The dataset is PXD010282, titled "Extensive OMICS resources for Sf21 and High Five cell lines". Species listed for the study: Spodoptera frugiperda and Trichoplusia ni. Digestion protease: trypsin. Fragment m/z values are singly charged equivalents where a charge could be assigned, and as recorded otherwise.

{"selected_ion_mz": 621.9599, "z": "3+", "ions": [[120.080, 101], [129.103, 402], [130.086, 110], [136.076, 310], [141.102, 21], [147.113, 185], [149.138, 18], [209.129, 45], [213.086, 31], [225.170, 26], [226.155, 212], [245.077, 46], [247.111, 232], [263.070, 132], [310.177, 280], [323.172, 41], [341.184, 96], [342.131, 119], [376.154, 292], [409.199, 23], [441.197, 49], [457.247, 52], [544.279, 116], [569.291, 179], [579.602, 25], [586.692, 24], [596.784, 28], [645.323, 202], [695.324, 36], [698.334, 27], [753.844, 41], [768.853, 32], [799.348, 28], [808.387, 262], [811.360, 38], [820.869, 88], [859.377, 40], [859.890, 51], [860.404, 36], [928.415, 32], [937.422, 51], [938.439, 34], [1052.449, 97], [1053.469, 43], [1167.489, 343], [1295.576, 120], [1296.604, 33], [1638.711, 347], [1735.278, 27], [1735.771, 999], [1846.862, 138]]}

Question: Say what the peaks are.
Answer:
120.080 imm. F
129.103 y1-H2O
130.086 y1-NH3
136.076 imm. Y
147.113 y1
209.129 b2-NH3
213.086 internal-PN[+0.9840]
226.155 b2
245.077 internal-N[+0.9840]E
310.177 y2
323.172 y5 2+
341.184 b3
342.131 internal-PN[+0.9840]E
441.197 internal-PN[+0.9840]EV
457.247 y3
544.279 y4
569.291 b5
645.323 y5
695.324 b12-H2O 2+
753.844 y12-NH3 2+
768.853 b13-H2O 2+
808.387 y6
811.360 y13-NH3 2+
859.377 b14 2+
859.890 y14-NH3 2+
937.422 y7
1052.449 y8
1167.489 y9
1295.576 y10
1638.711 y13
1735.771 y14

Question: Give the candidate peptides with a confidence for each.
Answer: KPN[+0.9840]EVKDDEYTSFYK (very high)

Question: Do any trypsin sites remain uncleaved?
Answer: 1 missed, following K6.

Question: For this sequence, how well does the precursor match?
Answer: That is an error of +0.2 ppm, since the calculated m/z is 621.9598.

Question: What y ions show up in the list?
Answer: y1, y2, y3, y4, y5, y6, y7, y8, y9, y10, y13 and y14.

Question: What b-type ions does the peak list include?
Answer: b2, b3, b5 and b14.